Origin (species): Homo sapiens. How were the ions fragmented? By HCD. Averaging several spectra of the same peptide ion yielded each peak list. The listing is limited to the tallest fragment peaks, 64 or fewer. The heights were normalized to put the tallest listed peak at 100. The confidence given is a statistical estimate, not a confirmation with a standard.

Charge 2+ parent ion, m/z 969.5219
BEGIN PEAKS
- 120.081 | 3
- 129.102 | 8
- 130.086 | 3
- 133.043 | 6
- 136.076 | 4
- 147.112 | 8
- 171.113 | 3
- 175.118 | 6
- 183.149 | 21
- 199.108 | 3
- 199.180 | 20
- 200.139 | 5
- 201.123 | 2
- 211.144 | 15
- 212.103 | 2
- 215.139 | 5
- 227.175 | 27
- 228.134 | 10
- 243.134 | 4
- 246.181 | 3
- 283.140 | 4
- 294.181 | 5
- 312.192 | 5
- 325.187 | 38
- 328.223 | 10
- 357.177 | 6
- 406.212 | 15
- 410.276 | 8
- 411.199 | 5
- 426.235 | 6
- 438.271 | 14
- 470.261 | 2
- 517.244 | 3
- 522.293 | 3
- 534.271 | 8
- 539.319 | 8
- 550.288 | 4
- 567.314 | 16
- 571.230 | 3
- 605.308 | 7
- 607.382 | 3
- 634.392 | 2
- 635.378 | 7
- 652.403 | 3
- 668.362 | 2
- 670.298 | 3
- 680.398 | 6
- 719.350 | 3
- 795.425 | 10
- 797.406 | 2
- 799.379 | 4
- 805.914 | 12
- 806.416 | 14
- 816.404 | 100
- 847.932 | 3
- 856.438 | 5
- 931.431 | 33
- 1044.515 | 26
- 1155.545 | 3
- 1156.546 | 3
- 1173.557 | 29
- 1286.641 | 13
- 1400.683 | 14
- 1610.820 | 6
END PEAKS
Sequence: LLTPLNLEIDPNAQC(cam)VK 0.99
PTMs: carbamidomethylation on C15
Elemental formula: C85H144N22O27S
Theoretical neutral mass: 1937.0292 Da
Explained intensity: 92%
Bonds covered: 14 of 16
Peak assignments:
mz,ion
129.102,y1-H2O
130.086,y1-NH3
133.043,imm. C(cam)
147.112,y1
171.113,internal TP-CO
183.149,internal PL-CO
199.108,internal TP
199.180,a2
200.139,internal LN-CO
211.144,internal PL
212.103,internal PN
215.139,internal LT
227.175,b2
228.134,internal LN
243.134,internal LE
246.181,y2
283.140,internal PNA
294.181,internal LTP-H2O
312.192,internal LTP
325.187,internal PLN
328.223,b3
357.177,internal NLE
406.212,y3
411.199,internal PNAQ
426.235,internal TPLN
438.271,internal PLNL
470.261,internal LNLE
517.244,y4-NH3
534.271,y4
567.314,internal PLNLE
571.230,internal PNAQC(cam)
605.308,y5
634.392,b6-H2O
635.378,b6-NH3
652.403,b6
670.298,internal PNAQC(cam)V
680.398,internal PLNLEI
719.350,y6
797.406,y14-NH3^2
799.379,y7-NH3
805.914,y14^2
806.416,y14^2 M+1
816.404,y7
847.932,y15-NH3^2
856.438,y15^2
931.431,y8
1044.515,y9
1155.545,y10-H2O
1156.546,y10-H2O M+1
1173.557,y10
1286.641,y11
1400.683,y12
1610.820,y14